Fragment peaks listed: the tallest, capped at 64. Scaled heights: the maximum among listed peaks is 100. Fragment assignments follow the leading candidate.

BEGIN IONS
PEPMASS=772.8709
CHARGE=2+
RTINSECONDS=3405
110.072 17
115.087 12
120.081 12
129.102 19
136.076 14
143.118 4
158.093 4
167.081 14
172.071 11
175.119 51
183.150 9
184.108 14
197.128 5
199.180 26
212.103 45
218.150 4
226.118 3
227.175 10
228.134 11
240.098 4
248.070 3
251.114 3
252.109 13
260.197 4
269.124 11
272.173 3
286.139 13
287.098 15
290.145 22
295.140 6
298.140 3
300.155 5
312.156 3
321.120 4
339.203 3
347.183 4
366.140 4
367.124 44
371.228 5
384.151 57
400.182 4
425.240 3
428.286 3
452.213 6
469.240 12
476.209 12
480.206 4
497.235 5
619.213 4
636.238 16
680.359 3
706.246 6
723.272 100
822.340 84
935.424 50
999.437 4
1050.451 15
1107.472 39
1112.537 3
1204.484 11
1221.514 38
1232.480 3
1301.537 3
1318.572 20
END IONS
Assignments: 158.09: y1-NH3, 172.07: int(NG), 175.12: y1, 184.11: int(PN-CO), 199.18: a2, 212.10: int(PN), 227.18: b2, 248.07: int(SC[+57.0215]), 269.12: int(PNG), 286.14: int(GDI), 287.10: int(NGD), 290.15: y2, 384.15: int(PNGD), 400.18: int(NGDI), 476.21: y4, 497.24: int(PNGDI), 619.21: y5-NH3, 636.24: y5, 706.25: y6-NH3, 723.27: y6, 822.34: y7, 935.42: y8, 1050.45: y9, 1107.47: y10, 1204.48: y11-NH3, 1221.51: y11, 1301.54: y12-NH3, 1318.57: y12
Best match: LLPNGDIVSC[+57.0215]GEDR, probability 99%
Mods: carbamidomethylation on C10; Calculated monoisotopic mass: 1543.7301 Da; Precursor error: -1.8 ppm; Explained intensity: 72%; Bond coverage: 11 of 13; Source protein: Protein DOA1 (DOA1, P36037); Residues: 228-241; Taxon: Saccharomyces cerevisiae; Observed mass: 1543.727 Da; Order not shown by the fragments: G11-E12

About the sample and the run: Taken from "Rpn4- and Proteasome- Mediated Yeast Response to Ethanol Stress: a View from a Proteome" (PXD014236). Organism: Saccharomyces cerevisiae. Recorded for this sample: medium: YPD. Peptides were produced with trypsin as the protease. Analysis was carried out on Q Exactive HF.